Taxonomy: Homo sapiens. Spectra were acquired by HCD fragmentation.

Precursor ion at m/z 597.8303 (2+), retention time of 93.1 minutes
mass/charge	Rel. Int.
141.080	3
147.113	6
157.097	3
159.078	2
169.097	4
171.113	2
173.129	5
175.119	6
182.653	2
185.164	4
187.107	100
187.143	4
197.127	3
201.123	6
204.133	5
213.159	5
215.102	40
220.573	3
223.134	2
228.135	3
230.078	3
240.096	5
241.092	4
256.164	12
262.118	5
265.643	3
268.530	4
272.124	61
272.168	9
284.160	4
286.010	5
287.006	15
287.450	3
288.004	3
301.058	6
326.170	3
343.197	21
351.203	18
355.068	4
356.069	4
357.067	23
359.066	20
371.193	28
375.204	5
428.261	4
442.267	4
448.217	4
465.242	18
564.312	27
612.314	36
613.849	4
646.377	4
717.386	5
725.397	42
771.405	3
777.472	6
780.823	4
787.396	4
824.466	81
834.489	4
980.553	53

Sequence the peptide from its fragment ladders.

At charge 2+, a precursor m/z of 597.8303 gives a neutral mass of 1193.646 Da.

y ions: C-terminus first, starting mass water plus a proton (19.018):
y1 147.113: +128.095 = K
y2 204.133: +57.020 = G
y3 351.203: +147.070 = F
y4 465.242: +114.039 = N
y5 612.314: +147.072 = F
y6 725.397: +113.083 = L/I
y7 824.466: +99.069 = V
y(n) 980.553: +156.087 = a gap that may be R, or G + V (this step gives no order)
Between the last y ion and the whole peptide (MH+): 214.10 = a gap that may be D + V (this step gives no order)

b series, read from the N-terminus, starting from a proton (1.007):
b2 215.102: +214.095 = a gap that may be D + V (this step gives no order)
b3 272.124: +57.022 = G
b4 371.193: +99.069 = V

Sequence with mass gaps: [gap 214.095]GVVLFNFGK. L stands for leucine or isoleucine, which have the same mass.

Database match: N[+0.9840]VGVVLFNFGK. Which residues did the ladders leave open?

214.095 = N[+0.9840]V (calculated 214.095)
Total: 1193.644 Da calculated, 1193.646 Da from the precursor.

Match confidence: almost certain, 99%
Assignments:
147.11: y1
157.10: internal VG
185.16: internal VL-CO
187.11: a2
204.13: y2
213.16: internal VL
215.10: b2
256.16: internal VGV
262.12: internal FN
272.12: b3
343.20: a4
351.20: y3
371.19: b4
375.20: internal LFN
448.22: y4-NH3
465.24: y4
612.31: y5
725.40: y6
824.47: y7
980.55: y9